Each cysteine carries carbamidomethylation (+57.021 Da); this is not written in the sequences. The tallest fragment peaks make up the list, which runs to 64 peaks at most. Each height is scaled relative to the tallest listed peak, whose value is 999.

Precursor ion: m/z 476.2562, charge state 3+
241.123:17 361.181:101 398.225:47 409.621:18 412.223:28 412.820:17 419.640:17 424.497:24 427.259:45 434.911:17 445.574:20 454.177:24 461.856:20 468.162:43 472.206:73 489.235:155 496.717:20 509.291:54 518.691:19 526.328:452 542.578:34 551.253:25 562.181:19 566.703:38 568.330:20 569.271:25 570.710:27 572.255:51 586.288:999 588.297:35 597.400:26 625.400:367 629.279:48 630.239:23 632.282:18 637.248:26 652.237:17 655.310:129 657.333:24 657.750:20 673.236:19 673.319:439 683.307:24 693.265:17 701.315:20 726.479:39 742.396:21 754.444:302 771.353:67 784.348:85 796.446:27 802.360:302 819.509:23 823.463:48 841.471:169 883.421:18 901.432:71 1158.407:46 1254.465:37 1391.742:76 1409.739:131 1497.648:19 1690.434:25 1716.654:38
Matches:
- KVQAVVESPQGER 99%
Modifications: none
Calculated monoisotopic mass: 1425.7576 Da
Mass error: -7.6 ppm
Explained intensity: 73%
Bond coverage: 7 of 12
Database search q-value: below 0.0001
Species: Periconia digitata
Observed mass: 1425.747 Da
Labelled peaks:
241.123 17 ?
361.181 101 y3
398.225 47 ?
409.621 18 ?
412.223 28 ?
412.820 17 ?
419.640 17 ?
424.497 24 ?
427.259 45 b4
434.911 17 ?
445.574 20 ?
454.177 24 ?
461.856 20 ?
468.162 43 ?
472.206 73 y4-NH3
489.235 155 y4
496.717 20 ?
509.291 54 ?
518.691 19 ?
526.328 452 b5
542.578 34 ?
551.253 25 ?
562.181 19 ?
566.703 38 ?
568.330 20 ?
569.271 25 y5-NH3
570.710 27 ?
572.255 51 ?
586.288 999 y5
588.297 35 ?
597.400 26 a6
625.400 367 b6
629.279 48 ?
630.239 23 ?
632.282 18 ?
637.248 26 ?
652.237 17 ?
655.310 129 y6-H2O
657.333 24 ?
657.750 20 ?
673.236 19 ?
673.319 439 y6
683.307 24 ?
693.265 17 ?
701.315 20 ?
726.479 39 ?
742.396 21 ?
754.444 302 b7
771.353 67 ?
784.348 85 y7-H2O
796.446 27 ?
802.360 302 y7
819.509 23 ?
823.463 48 b8-H2O
841.471 169 b8
883.421 18 y8-H2O
901.432 71 y8
1158.407 46 ?
1254.465 37 ?
1391.742 76 ?
1409.739 131 ?
1497.648 19 ?
1690.434 25 ?
1716.654 38 ?

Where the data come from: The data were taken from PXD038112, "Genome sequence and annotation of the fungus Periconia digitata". Biological source: Periconia digitata. Conditions of this sample: strain: Y3 (CNCM I-4278); material: mycelium. Proteins were digested with trypsin. Measured on timsTOF Pro.